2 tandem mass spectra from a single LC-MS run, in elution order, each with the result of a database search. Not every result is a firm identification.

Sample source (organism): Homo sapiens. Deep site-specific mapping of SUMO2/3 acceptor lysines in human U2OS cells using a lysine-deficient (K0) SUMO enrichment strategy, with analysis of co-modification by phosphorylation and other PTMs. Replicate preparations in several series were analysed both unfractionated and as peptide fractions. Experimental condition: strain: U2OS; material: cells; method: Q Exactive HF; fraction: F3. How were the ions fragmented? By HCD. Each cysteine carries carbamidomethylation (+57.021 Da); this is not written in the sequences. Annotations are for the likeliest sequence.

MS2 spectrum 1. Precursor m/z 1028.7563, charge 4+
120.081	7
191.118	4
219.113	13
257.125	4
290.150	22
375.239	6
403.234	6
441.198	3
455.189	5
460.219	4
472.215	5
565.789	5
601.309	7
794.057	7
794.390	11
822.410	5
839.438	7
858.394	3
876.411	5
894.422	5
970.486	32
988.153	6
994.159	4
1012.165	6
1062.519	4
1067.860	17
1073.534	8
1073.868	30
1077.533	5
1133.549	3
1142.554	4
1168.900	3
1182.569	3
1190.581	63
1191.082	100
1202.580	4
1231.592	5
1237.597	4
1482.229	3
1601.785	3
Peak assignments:
m/z 120.08: immonium F
m/z 290.15: int(FAA)
m/z 403.23: int(FAAL)
m/z 441.20: int(PEVD)
m/z 565.79: y9 2+
m/z 601.31: y10 2+
m/z 794.06: y21 3+
m/z 794.39: y21 3+ isotope
m/z 970.49: y17 2+
m/z 1077.53: y19 2+
m/z 1133.55: y20-NH3 2+
m/z 1190.58: y21 2+
m/z 1191.08: y21 2+ isotope
m/z 1482.23: y27 2+
ID: PGCRFAALSTSSEPAAKPEVDPVENEAVAPEFTNRNPR selected as M+1
Probability correct: 0.60

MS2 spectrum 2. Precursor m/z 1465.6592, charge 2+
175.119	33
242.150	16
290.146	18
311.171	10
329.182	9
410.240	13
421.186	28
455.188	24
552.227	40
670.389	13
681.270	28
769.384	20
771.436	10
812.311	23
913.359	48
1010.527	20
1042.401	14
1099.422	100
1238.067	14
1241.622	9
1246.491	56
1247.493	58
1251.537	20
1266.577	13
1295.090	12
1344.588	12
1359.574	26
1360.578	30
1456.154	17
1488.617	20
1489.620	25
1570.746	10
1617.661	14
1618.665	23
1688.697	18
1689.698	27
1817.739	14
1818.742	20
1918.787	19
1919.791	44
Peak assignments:
m/z 175.12: y1
m/z 242.15: int(IQ)
m/z 290.15: y2
m/z 311.17: int(IQS-H2O)
m/z 329.18: int(IQS)
m/z 421.19: y3
m/z 552.23: y4
m/z 681.27: y5
m/z 812.31: y6
m/z 913.36: y7
m/z 1042.40: y8
m/z 1099.42: y9
m/z 1246.49: y10
m/z 1247.49: y10 isotope
m/z 1359.57: y11
m/z 1360.58: y11 isotope
m/z 1488.62: y12
m/z 1489.62: y12 isotope
m/z 1617.66: y13
m/z 1618.67: y13 isotope
m/z 1688.70: y14
m/z 1689.70: y14 isotope
m/z 1817.74: y15
m/z 1818.74: y15 isotope
m/z 1918.79: y16
ID: [+43.0058]-Q[+0.9840]GARIQSVKTEAEELFGETMEMMDR
Probability correct: 0.40
Next best: [+43.0058]-QGARIQ[+0.9840]SVKTEAEELFGETMEMMDR (0.25); [+43.0058]-QGARIQSVKTEAEELFGETMEMMDR selected as M+1 (0.20)